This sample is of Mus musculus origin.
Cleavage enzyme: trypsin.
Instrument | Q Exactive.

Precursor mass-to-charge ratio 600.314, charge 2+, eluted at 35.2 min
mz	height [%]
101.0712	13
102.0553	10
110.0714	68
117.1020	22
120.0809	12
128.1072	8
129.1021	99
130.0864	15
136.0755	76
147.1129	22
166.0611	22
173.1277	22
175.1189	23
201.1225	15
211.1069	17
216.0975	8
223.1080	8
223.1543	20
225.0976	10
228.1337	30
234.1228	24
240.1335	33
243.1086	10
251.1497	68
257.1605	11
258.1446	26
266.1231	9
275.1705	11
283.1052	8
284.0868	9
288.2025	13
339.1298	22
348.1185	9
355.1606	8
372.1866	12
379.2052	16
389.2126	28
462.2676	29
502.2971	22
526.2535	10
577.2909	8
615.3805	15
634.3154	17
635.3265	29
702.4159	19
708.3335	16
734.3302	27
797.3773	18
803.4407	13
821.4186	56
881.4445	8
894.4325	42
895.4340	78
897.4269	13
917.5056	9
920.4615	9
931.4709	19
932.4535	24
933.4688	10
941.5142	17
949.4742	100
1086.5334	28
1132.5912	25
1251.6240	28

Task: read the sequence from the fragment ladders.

The neutral mass is 1198.613 Da for the 2+ precursor at m/z 600.314.

For the y series, read from the C-terminus and start from water plus a proton (19.018):
y1 175.1189: +156.1011 = R
y ion 462.2676: +287.1487 = possibly M + R
y ion 577.2909: +115.0233 = D
y ion 708.3335: +131.0426 = M
y ion 821.4186: +113.0851 = L/I
y ion 949.4742: +128.0556 = Q
y ion 1086.5334: +137.0592 = H
Remainder from the last y ion to MH+: 113.09 = L/I

The b series is read from the N-terminus and starts from a proton (1.007):
b2 251.1497: +250.1424 = possibly H + L/I
b3 379.2052: +128.0555 = Q

What the steps support is LHQLMD[287.1487]R; they leave the rest open. L stands for leucine or isoleucine, which have the same mass.

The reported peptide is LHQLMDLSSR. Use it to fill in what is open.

287.1487: LSS, 287.148 by calculation
Total: 1198.613 Da calculated, 1198.613 Da from the precursor.

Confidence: confident
Explained peaks: 101.0712 is imm(Q), 110.0714 is imm(H), 175.1189 is y1, 223.1543 is a2, 251.1497 is b2, 379.2052 is b3, 462.2676 is y4, 577.2909 is y5, 708.3335 is y6, 821.4186 is y7, 920.4615 is b8-H2O, 931.4709 is y8-H2O, 932.4535 is y8-NH3, 949.4742 is y8, 1086.5334 is y9